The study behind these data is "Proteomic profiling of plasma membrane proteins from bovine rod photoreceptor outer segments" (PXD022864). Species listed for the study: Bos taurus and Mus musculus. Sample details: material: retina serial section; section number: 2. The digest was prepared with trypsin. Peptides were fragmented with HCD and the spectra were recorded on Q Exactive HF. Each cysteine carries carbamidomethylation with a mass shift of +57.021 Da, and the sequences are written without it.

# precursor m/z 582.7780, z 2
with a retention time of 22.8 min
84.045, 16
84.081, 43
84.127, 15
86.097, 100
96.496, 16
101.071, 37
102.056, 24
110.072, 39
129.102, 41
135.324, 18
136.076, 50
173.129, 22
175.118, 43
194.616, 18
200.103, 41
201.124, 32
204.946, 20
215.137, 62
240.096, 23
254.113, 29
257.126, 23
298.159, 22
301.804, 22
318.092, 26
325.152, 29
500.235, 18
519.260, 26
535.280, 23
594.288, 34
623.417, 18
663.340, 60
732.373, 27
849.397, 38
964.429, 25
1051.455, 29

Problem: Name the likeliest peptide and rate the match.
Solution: ISDDAGATTSAR (secure, 99%)

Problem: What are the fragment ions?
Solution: 86.097 -> Imm-L/I | 173.129 -> a2 | 175.118 -> y1 | 200.103 -> internal-AGA | 201.124 -> b2 | 318.092 -> internal-SDD | 535.280 -> y5 | 663.340 -> y7 | 849.397 -> y9 | 964.429 -> y10 | 1051.455 -> y11

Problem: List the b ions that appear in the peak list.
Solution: b2.